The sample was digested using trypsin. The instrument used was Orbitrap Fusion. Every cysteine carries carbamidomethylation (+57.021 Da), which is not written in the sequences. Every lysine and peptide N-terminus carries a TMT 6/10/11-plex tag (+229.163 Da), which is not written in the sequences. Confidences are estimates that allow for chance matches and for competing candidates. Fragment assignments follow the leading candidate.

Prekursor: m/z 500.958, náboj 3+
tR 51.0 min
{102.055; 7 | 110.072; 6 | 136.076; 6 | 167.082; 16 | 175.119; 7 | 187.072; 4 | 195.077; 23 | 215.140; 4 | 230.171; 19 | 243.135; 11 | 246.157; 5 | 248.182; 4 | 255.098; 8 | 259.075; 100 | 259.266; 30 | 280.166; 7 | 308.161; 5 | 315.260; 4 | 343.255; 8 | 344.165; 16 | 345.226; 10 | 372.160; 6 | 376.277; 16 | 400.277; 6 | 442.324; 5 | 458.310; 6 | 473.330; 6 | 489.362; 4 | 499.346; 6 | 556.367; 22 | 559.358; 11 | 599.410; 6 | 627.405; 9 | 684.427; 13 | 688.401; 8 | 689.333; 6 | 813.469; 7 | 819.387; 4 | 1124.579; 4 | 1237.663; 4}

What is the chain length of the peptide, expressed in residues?
Number of residues: 13.

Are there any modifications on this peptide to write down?
No reportable modification.

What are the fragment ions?
mz,ion
102.055,imm(E)
175.119,y(1)
230.171,intact tag
246.157,y(2)
315.260,a(1)
343.255,b(1)
345.226,y(3)
442.324,b(2)
458.310,y(4)
499.346,b(3)
556.367,b(4)
559.358,y(5)
599.410,a(5)
627.405,b(5)
684.427,b(6)
688.401,y(6)
813.469,b(7)

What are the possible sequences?
LVGGAGEETIVAR
Confidence: 99%
Other possibilities: -

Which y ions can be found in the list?
y1, y2, y3, y4, y5 and y6.

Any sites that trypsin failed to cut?
Zero missed sites.

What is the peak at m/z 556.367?
You are looking at b(4) at m/z 556.367, which corresponds to the first 4 residues (LVGG), charge 1+.